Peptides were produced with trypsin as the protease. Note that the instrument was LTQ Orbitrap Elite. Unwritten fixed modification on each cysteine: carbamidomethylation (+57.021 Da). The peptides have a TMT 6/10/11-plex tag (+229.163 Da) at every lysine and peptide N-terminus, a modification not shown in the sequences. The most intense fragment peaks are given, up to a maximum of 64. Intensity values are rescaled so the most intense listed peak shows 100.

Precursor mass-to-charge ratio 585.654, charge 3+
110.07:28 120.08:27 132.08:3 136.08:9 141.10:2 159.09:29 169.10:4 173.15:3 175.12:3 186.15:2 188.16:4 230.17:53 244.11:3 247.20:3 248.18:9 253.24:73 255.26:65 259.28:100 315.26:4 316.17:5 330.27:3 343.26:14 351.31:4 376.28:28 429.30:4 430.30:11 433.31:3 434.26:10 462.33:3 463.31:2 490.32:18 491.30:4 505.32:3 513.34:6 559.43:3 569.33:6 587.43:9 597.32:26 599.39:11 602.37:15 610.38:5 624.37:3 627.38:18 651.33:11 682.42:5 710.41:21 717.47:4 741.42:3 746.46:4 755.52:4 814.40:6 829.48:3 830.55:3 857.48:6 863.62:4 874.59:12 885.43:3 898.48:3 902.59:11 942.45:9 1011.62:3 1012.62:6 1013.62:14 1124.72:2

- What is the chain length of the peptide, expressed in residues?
  The peptide has 10 residues.

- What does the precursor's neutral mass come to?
  1753.940 Da, calculated as (m/z − 1.00728) × 3.

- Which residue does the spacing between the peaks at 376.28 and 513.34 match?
  For a gap of 137.06, the match is histidine (H), with residue mass 137.06.

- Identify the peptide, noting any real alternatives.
  GFYLFPCQHK (99%)

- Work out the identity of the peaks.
  110.07: imm. H
120.08: imm. F
136.08: imm. Y
230.17: tag ion
376.28: y1
434.26: b2
513.34: y2
569.33: a3
597.32: b3
624.37: y3-NH3
682.42: a4
710.41: b4
829.48: a5
857.48: b5
898.48: y5
Probable co-eluting peptide: LFHWGAYCDK (3+, m/z 585.64): b2 490.32, y2 491.30, b3 627.38, y3 651.33, y4 814.40, y5 885.43, y6 942.45